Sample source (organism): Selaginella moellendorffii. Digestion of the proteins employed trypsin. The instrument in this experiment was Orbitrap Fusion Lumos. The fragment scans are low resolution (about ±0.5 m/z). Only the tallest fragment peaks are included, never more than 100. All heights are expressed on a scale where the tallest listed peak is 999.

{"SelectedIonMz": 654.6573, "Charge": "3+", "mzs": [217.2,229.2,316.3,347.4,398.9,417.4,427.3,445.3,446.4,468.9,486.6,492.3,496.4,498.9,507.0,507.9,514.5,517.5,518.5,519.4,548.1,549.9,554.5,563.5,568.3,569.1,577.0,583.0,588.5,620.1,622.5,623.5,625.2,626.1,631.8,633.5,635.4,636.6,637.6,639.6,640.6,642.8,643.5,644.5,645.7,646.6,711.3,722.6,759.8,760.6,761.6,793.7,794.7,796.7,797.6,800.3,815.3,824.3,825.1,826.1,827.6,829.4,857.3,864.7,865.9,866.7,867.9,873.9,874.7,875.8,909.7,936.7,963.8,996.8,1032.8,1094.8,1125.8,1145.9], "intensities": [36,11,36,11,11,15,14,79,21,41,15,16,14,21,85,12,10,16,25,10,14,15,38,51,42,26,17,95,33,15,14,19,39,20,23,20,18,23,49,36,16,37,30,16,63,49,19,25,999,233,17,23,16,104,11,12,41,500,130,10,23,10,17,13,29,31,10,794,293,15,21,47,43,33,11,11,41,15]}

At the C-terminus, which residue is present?
Arginine, symbol R.

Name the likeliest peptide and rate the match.
1. SEVEPTALYDRPSVADGR [secure, 99%]

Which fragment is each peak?
y10++: 568.3
y14++: 759.8
y14+++: 507.0
y15++: 824.3
y16++: 873.9
y16+++: 583.0
b2: 217.2
b3: 316.3
b4: 445.3
b6: 643.5
b8: 827.6
b4 M+1: 446.4
b6 M+1: 644.5

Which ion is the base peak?
Identity of m/z 759.8: y14++ - the last 14 residues (PTALYDRPSVADGR), charge 2+.

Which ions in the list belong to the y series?
y10, y14, y15 and y16.

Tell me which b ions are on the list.
b2, b3, b4, b6 and b8.

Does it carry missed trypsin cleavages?
None were missed.